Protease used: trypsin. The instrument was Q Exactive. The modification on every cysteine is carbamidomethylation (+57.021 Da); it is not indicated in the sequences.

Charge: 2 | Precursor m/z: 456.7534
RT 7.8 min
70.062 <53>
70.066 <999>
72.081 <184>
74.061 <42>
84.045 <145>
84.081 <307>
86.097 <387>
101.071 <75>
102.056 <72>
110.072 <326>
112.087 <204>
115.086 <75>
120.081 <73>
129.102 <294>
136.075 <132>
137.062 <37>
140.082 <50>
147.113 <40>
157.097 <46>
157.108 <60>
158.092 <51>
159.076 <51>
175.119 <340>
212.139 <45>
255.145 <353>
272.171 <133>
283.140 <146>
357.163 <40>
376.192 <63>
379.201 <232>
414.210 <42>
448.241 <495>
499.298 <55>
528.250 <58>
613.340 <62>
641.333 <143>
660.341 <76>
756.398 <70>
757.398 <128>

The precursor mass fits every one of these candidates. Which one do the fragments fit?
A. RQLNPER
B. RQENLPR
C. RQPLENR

RQENLPR, labeled B. The counts of b and y ions that match are 2 for A, 7 for B and 2 for C.

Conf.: firm, 99%
Assigned peaks: 70.07 [imm(P)] | 448.24 [precursor-NH3++] | 86.10 [imm(L/I)] | 255.15 [y2-NH3] | 175.12 [y1] | 112.09 [imm(R-NH3)] | 84.05 [imm(E-H2O)] | 641.33 [b5] | 272.17 [y2] | 101.07 [imm(Q)] | 102.06 [imm(E)] | 756.40 [y6] | 613.34 [a5] | 157.11 [y1-H2O] | 528.25 [b4] | 499.30 [y4] | 158.09 [y1-NH3] | 414.21 [b3]